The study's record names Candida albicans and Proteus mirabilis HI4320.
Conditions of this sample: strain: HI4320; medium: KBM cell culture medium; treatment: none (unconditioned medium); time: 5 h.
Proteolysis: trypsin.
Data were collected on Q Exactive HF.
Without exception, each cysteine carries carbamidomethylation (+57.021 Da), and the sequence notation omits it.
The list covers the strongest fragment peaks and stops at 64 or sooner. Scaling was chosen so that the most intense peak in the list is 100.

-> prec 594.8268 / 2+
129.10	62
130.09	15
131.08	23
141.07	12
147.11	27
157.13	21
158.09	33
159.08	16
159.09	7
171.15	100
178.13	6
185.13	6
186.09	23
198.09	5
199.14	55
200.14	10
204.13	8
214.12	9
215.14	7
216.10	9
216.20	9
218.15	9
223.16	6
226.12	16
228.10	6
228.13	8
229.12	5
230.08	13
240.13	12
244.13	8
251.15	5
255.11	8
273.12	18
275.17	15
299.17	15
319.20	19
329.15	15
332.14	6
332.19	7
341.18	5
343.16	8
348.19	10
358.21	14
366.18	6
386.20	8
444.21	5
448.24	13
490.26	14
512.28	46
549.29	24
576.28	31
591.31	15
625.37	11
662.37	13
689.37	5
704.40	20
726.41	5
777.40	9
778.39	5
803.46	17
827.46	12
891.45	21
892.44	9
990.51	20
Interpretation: VVVNDITETAK
Assignment confidence: confident
PTMs: none
Chemical formula: C51H89N13O19
Calculated mass: 1187.6398 Da
Mass error: -0.6 ppm
Matched intensity: 42%
Protein: 2',3'-cyclic-nucleotide 2'-phosphodiesterase/3'-nucleotidase (cpdB, B4F2Y1)
Location: 198-208
Species: Proteus mirabilis
Annotated peaks:
129.10	62 = y1-H2O+
130.09	15 = y1-NH3+
131.08	23 = unknown
141.07	12 = unknown
147.11	27 = y1+
157.13	21 = unknown
158.09	33 = unknown
159.08	16 = unknown
159.09	7 = unknown
171.15	100 = a2+
178.13	6 = unknown
185.13	6 = unknown
186.09	23 = unknown
198.09	5 = unknown
199.14	55 = b2+
200.14	10 = unknown
204.13	8 = unknown
214.12	9 = unknown
215.14	7 = unknown
216.10	9 = unknown
216.20	9 = unknown
218.15	9 = y2+
223.16	6 = unknown
226.12	16 = unknown
228.10	6 = unknown
228.13	8 = unknown
229.12	5 = unknown
230.08	13 = unknown
240.13	12 = unknown
244.13	8 = unknown
251.15	5 = unknown
255.11	8 = unknown
273.12	18 = unknown
275.17	15 = unknown
299.17	15 = unknown
319.20	19 = y3+
329.15	15 = int VND
332.14	6 = int TET
332.19	7 = unknown
341.18	5 = unknown
343.16	8 = int NDI
348.19	10 = unknown
358.21	14 = unknown
366.18	6 = unknown
386.20	8 = unknown
444.21	5 = int NDIT
448.24	13 = y4+
490.26	14 = unknown
512.28	46 = unknown
549.29	24 = y5+
576.28	31 = unknown
591.31	15 = unknown
625.37	11 = unknown
662.37	13 = y6+
689.37	5 = unknown
704.40	20 = unknown
726.41	5 = unknown
777.40	9 = y7+
778.39	5 = unknown
803.46	17 = unknown
827.46	12 = unknown
891.45	21 = y8+
892.44	9 = unknown
990.51	20 = y9+
Probably mixed in: SAGGIVLTGSAAGK, charge 2, m/z 594.83; its peaks: b2+ 159.08, y2+ 204.13, b3+ 216.10, b4+ 273.12, y3+ 275.17, b5+ 386.20, y6+ 490.26, y7+ 591.31, y8+ 704.40, y9+ 803.46